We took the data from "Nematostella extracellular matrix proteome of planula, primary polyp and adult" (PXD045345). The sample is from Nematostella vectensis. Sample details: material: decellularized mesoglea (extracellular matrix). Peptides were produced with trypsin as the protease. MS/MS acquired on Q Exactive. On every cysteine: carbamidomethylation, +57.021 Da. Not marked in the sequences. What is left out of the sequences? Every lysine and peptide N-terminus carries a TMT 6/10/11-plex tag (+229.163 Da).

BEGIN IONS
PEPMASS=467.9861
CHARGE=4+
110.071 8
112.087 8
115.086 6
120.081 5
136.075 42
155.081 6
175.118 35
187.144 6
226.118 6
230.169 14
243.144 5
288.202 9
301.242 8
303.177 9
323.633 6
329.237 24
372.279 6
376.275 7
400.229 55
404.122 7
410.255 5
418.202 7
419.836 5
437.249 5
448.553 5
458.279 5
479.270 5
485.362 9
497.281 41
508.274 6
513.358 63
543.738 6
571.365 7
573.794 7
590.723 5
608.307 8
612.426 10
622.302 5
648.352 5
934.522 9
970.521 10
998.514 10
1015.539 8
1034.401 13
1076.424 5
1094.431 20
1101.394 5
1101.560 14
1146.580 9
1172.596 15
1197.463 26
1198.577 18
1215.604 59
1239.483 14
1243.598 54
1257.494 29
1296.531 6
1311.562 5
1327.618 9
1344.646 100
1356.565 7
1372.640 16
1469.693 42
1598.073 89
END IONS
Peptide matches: no peptide assigned